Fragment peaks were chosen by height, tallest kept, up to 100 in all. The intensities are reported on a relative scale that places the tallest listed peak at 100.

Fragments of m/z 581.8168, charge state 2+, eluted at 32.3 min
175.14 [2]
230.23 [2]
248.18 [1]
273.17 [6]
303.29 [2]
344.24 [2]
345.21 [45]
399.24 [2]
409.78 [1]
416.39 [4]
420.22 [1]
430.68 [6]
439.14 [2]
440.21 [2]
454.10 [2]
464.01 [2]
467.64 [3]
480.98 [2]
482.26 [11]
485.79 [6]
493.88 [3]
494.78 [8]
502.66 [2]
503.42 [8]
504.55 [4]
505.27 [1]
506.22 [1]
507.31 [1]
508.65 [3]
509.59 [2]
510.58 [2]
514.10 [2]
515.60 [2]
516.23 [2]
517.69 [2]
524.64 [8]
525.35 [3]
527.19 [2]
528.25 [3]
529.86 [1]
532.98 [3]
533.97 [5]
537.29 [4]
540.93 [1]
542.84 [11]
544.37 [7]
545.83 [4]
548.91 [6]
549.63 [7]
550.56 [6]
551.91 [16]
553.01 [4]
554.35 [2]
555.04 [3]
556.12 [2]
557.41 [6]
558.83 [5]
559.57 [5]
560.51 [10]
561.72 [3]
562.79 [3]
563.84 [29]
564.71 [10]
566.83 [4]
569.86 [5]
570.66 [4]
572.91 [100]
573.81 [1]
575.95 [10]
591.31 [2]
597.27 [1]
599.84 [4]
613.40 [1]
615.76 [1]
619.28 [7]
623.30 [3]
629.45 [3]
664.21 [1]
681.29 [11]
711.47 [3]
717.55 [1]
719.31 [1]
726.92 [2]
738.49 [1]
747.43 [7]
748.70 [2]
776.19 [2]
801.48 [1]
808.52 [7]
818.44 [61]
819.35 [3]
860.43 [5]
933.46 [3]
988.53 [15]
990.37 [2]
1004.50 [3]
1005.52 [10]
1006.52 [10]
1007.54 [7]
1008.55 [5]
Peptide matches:
1. [TMT6plex]-DHHQLQR (confident, 98%)
Mods: a TMT 6/10/11-plex tag on the N-terminus
Elemental formula: C46[13C]4H80N17[15N]O14
Calculated mass: 1161.6206 Da
Mass error: -1.3 ppm
Cleavages seen: 6 of 6
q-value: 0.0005
Species: Rattus norvegicus
Specificity: one end was not made by the enzyme
Stretches of unproven order: none
Annotation:
b(1)	345.21
y(3)	416.39
b(2)	482.26
b(6)++	494.78
y(4)	544.37
parent-H2O++	572.91
b(3)	619.28
y(5)	681.29
b(4)	747.43
y(6)	818.44
y(6) isotope	819.35
b(5)	860.43
b(6)	988.53

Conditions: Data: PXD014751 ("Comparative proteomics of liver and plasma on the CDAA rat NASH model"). Sample from Rattus norvegicus. Sample conditions: strain: Han Wistar (RjHan:WI); time: 12 weeks on diet; diet: CDAA and CSAA animals mixed in one TMT plex. Proteolysis: trypsin. Instrument: Orbitrap Fusion Lumos; fragmentation: CID. Expect fragment mass errors of up to 0.5 m/z.